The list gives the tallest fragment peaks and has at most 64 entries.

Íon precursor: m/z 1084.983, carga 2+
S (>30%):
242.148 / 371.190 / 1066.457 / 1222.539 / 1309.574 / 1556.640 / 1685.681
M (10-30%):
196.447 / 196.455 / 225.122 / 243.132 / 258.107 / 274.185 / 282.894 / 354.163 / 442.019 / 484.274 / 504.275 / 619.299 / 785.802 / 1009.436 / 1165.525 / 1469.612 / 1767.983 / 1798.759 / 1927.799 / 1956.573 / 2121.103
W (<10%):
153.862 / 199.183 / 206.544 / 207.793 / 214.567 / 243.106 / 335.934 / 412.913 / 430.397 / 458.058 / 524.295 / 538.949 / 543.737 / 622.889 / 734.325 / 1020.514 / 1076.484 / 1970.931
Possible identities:
* LQELESC(+57.02)SGVGSTSDDTEVR - almost certain
Monoisotopic mass: 2167.9539 Da; Matched intensity: 71%; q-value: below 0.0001; Source protein: GTPase-activating protein and VPS9 domain-containing protein 1 (GAPVD1, A0A671UMW0); Protein positions: 758-777; Order not shown by the fragments: L1-Q2, S12-S14, T17-E18, V19-R20
Fragment matches: y10 = 1066.457; y15 = 1556.640; y13 = 1309.574; b3 = 371.190; b2 = 242.148; y12 = 1222.539; y16 = 1685.681; y14 = 1469.612; y4 = 504.275; b2-NH3 = 225.122; y5 = 619.299; y9 = 1009.436; b3-NH3 = 354.163; y18 = 1927.799; y17 = 1798.759; y11 = 1165.525; y2 = 274.185; b4 = 484.274; int. EL = 243.132; int. QE = 258.107; y6 = 734.325

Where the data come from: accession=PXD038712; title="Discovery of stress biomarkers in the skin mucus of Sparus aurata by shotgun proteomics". Sample from Sparus aurata. Sample details: material: skin mucus; treatment: repeated net-handling. Protease: trypsin. The peptides were measured on Q Exactive.